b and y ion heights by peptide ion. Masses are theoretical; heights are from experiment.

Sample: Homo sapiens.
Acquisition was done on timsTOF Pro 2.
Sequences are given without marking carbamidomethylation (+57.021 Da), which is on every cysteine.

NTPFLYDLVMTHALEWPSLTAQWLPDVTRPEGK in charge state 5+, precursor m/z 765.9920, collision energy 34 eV
313.15 <496> [b3]
393.73 <415> [y7²⁺]
499.77 <458> [y9²⁺]
556.31 <531> [y10²⁺]
573.30 <408> [b5]
649.35 <454> [y11²⁺]
687.38 <185> [y6]
713.38 <458> [y12²⁺]
736.37 <558> [b6]
748.90 <408> [y13²⁺]
752.37 <81> [b13²⁺]
786.45 <208> [y7]
799.42 <1000> [y14²⁺]
855.96 <169> [y15²⁺]
873.43 <419> [b15²⁺]
899.48 <219> [y16²⁺]
901.47 <215> [y8]
948.00 <242> [y17²⁺]
966.47 <388> [b16²⁺]
998.53 <338> [y9]
1058.51 <427> [b18²⁺]
1111.61 <269> [y10]

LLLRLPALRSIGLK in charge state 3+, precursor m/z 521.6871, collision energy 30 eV
430.30 <271> [y4]
496.36 <135> [b4]
517.33 <496> [y5]
623.92 <86> [b11²⁺]
652.43 <459> [b12²⁺]
668.94 <414> [y12²⁺]
708.97 <1000> [b13²⁺]
725.49 <484> [y13²⁺]
954.61 <209> [y9]
1067.69 <336> [y10]

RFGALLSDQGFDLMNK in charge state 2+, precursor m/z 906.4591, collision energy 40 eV
505.28 <893> [y4]
545.32 <641> [b5]
767.38 <612> [y6]
860.46 <1000> [b8]
952.46 <485> [y8]
1154.51 <583> [y10]
1307.64 <796> [b12]
1420.72 <631> [b13]

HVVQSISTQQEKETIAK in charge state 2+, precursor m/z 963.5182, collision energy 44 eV
336.20 <1000> [b3]
551.29 <520> [b5]
561.32 <780> [y5]
664.38 <490> [b6]
689.42 <880> [y6]
751.41 <750> [b7]
946.52 <540> [y8]
1175.63 <450> [y10]
1237.62 <500> [b11]
1365.71 <220> [b12]
1462.77 <730> [y13]

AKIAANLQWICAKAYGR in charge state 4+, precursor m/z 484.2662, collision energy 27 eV
313.22 <138> [b3]
384.26 <375> [b4]
455.30 <471> [b5]
569.34 <1000> [b6]
594.34 <206> [y5]
665.37 <169> [y6]
683.36 <364> [y11²⁺]
740.38 <484> [y12²⁺]
775.90 <223> [y13²⁺]
811.42 <262> [y14²⁺]
867.96 <118> [y15²⁺]
1365.71 <52> [y11]

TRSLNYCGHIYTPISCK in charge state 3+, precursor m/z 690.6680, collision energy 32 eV
307.14 <532> [y2]
394.18 <514> [y3]
545.25 <1000> [b9²⁺]
559.79 <555> [y9²⁺]
572.32 <252> [b5]
588.30 <358> [y10²⁺]
601.79 <495> [b10²⁺]
604.31 <472> [y5]
683.32 <303> [b11²⁺]
705.36 <349> [y6]
733.85 <372> [b12²⁺]
735.38 <436> [b6]
782.37 <445> [b13²⁺]
868.42 <968> [y7]
895.41 <427> [b7]
906.92 <463> [y15²⁺]
952.43 <578> [b8]
981.51 <248> [y8]
1089.49 <316> [b9]
1175.59 <284> [y10]
1466.68 <234> [b12]

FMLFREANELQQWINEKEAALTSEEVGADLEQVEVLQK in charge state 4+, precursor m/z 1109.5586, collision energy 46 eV
275.17 <824> [y2]
388.26 <714> [y3]
392.20 <908> [b3]
487.32 <664> [y4]
616.37 <840> [y5]
626.31 <605> [b10²⁺]
664.86 <714> [y12²⁺]
690.34 <866> [b11²⁺]
714.39 <866> [y13²⁺]
715.43 <891> [y6]
754.37 <782> [b12²⁺]
824.41 <395> [b6]
843.49 <445> [y7]
847.41 <588> [b13²⁺]
937.47 <739> [y17²⁺]
972.54 <924> [y8]
1025.50 <1000> [b16²⁺]
1085.62 <412> [y9]
1089.54 <647> [b17²⁺]
1138.54 <773> [b9]
1189.58 <647> [b19²⁺]
1193.62 <899> [y22²⁺]
1200.65 <185> [y10]
1225.10 <689> [b20²⁺]
1271.68 <479> [y11]
1281.64 <647> [b21²⁺]
1328.71 <966> [y12]
1332.17 <958> [b22²⁺]
1371.71 <605> [y25²⁺]
1379.68 <319> [b11]
1440.21 <672> [b24²⁺]
1504.73 <571> [b25²⁺]
1554.26 <437> [b26²⁺]

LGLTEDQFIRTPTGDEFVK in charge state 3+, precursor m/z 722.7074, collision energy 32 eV
284.20 <551> [b3]
385.24 <441> [b4]
393.25 <193> [y3]
446.72 <385> [y8²⁺]
514.29 <72> [b5]
522.29 <483> [y4]
575.30 <743> [y10²⁺]
629.31 <226> [b6]
631.84 <407> [y11²⁺]
637.32 <245> [y5]
637.84 <472> [b11²⁺]
694.34 <351> [y6]
705.37 <317> [y12²⁺]
757.37 <317> [b7]
765.40 <347> [b14²⁺]
769.40 <400> [y13²⁺]
826.92 <302> [y14²⁺]
891.44 <506> [y15²⁺]
892.44 <1000> [y8]
941.96 <781> [y16²⁺]
993.49 <543> [y9]
998.50 <283> [y17²⁺]
1017.53 <302> [b9]
1027.02 <419> [y18²⁺]
1262.67 <430> [y11]

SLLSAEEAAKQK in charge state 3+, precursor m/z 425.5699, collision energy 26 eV
402.22 <402> [y7²⁺]
403.27 <359> [y3]
437.74 <474> [y8²⁺]
474.30 <147> [y4]
481.25 <1000> [y9²⁺]
537.79 <559> [y10²⁺]
545.34 <212> [y5]
674.38 <461> [y6]
803.43 <376> [y7]
874.46 <212> [y8]
961.49 <425> [y9]

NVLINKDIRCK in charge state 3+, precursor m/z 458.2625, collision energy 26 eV
288.67 <174> [y4²⁺]
307.14 <191> [y2]
327.20 <144> [b3]
410.23 <323> [y6²⁺]
463.24 <191> [y3]
467.25 <183> [y7²⁺]
523.79 <300> [y8²⁺]
576.33 <300> [y4]
580.33 <1000> [y9²⁺]
613.84 <137> [b10²⁺]
629.87 <113> [y10²⁺]
691.36 <412> [y5]
797.45 <71> [b7]
819.45 <200> [y6]
933.49 <186> [y7]
1046.58 <97> [y8]
1159.66 <100> [y9]